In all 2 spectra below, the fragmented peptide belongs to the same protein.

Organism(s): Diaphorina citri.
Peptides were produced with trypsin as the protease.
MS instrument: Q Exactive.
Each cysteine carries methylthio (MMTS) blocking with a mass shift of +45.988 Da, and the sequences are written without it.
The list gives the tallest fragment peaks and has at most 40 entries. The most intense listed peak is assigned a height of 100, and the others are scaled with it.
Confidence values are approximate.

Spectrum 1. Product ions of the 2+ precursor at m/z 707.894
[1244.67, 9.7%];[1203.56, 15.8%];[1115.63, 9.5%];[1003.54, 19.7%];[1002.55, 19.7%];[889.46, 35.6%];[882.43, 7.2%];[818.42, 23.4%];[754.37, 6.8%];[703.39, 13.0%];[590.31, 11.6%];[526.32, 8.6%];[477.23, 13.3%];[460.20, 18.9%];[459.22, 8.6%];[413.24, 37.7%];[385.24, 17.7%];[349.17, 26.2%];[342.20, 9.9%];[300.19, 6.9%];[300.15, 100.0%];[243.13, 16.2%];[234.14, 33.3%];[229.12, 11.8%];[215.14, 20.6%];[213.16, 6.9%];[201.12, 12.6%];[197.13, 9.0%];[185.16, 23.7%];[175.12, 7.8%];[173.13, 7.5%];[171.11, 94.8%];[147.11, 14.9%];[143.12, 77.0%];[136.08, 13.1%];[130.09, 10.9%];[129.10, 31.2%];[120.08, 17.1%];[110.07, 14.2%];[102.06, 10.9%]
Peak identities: 102.06 -> immonium E; 129.10 -> y1-H2O; 130.09 -> y1-NH3; 143.12 -> a2; 147.11 -> y1; 171.11 -> b2; 201.12 -> internal VE-CO; 215.14 -> internal EI-CO; 229.12 -> internal VE; 234.14 -> y2; 243.13 -> internal EI; 300.15 -> b3; 342.20 -> internal VEI; 349.17 -> y3; 385.24 -> a4; 413.24 -> b4; 459.22 -> y4-H2O; 460.20 -> y4-NH3; 477.23 -> y4; 526.32 -> b5; 590.31 -> y5; 703.39 -> y6; 818.42 -> y7; 889.46 -> y8; 1002.55 -> y9; 1115.63 -> y10; 1244.67 -> y11
Best hit: AVEILADIIQN[+0.9840]SK 99%

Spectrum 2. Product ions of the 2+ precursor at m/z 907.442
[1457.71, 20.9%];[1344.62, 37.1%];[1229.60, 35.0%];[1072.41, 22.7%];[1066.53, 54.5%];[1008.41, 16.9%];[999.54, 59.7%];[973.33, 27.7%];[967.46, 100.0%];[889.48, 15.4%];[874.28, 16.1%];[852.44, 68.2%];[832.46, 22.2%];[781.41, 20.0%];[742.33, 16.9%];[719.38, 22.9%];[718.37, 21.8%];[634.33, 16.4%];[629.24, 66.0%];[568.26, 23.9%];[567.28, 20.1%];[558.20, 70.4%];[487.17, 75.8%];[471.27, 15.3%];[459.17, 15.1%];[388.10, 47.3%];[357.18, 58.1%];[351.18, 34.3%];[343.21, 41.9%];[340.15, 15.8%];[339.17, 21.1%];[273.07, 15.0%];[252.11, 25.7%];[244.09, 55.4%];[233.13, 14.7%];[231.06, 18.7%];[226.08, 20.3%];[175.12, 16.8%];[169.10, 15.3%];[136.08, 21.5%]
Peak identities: 136.08 -> immonium Y; 169.10 -> internal PA; 175.12 -> y1; 226.08 -> b2-H2O; 244.09 -> b2; 339.17 -> b3-H2O; 340.15 -> b3-NH3; 343.21 -> y3; 357.18 -> b3; 471.27 -> y4; 567.28 -> b5-H2O; 568.26 -> b5-NH3; 634.33 -> y5; 781.41 -> y6; 852.44 -> y7; 967.46 -> y8; 1066.53 -> y9; 1229.60 -> y10; 1344.62 -> y11; 1457.71 -> y12
Best hit: QDLLDYVN[+0.9840]AFYQPAR 99%

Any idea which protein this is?
Mitochondrial-processing peptidase subunit beta (LOC103512280, A0A1S3D669).

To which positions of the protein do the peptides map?
AVEILADIIQNSK (48-60), QDLLDYVNAFYQPAR (119-133).

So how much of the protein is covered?
28 of 386 residues covered (7%).